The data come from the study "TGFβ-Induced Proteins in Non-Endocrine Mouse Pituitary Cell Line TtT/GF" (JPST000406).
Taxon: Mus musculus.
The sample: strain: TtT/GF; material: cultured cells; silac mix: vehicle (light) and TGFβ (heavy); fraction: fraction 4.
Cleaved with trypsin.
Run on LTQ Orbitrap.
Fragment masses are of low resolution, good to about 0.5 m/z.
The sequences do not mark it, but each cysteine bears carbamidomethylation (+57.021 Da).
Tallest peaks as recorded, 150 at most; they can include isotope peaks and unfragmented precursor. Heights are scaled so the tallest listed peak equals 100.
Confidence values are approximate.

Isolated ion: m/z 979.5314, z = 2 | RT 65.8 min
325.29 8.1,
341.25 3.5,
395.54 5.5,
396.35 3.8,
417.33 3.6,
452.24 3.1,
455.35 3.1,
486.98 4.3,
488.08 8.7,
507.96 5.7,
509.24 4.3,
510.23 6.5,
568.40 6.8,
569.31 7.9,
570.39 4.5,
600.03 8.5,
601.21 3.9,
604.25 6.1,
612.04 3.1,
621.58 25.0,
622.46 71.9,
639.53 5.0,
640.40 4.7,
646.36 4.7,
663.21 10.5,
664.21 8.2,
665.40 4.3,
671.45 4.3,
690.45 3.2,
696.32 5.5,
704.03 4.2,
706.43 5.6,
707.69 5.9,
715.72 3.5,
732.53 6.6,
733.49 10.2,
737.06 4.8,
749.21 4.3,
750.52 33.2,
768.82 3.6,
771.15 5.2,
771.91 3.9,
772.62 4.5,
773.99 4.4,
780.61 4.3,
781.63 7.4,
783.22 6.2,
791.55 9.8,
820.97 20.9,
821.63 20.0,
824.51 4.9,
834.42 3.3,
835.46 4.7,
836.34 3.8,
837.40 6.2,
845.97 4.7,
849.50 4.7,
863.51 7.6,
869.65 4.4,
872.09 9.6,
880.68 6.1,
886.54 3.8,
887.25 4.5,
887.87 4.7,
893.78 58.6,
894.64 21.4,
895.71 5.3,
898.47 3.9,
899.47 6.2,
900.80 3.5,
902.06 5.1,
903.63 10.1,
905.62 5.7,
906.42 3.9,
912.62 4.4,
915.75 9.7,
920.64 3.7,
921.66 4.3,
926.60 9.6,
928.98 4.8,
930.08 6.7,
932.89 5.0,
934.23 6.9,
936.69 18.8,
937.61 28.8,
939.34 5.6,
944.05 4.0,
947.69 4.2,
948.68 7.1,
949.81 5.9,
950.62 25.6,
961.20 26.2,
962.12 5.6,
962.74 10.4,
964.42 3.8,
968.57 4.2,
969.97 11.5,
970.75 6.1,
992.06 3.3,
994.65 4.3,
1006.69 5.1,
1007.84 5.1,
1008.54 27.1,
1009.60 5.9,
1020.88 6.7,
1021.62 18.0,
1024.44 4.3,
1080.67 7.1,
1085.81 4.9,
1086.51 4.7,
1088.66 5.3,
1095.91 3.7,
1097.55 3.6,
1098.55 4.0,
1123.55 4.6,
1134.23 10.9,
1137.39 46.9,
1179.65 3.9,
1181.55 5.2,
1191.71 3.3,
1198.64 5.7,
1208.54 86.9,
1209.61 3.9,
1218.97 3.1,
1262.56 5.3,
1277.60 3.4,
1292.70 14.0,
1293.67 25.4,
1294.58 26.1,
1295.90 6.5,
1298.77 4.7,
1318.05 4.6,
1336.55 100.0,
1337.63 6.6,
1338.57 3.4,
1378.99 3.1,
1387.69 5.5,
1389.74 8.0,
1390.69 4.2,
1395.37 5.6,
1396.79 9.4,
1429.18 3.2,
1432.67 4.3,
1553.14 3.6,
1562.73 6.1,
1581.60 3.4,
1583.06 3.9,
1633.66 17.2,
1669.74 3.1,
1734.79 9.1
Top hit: ALQAAIQQLAEAQPEATAK[+6.0201] - confident
Molecular formula: C78[13C]6H142N24O29
Calculated mass: 1957.0576 Da
Precursor error: -4.8 ppm
Intensity explained: 38%
Bonds covered: 11 of 18
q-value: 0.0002
Taxon: Mus musculus
Order not fixed by the main ion series: A1-A5, I6-Q7, P14-E15, A18-K19
Fragment assignments: y3 325.29; b5 455.35; y6-H2O 604.25; y6 622.46; b7 696.32; y7 750.52; y8 821.63; b8 824.51; b9 937.61; y9 950.62; b10 1008.54; b10 iso1 1009.60; y10 1021.62; b11 1137.39; b12 1208.54; b12 iso1 1209.61; y12 1262.56; b13 1336.55; b13 iso1 1337.63; b15 1562.73; b16 1633.66; b17 1734.79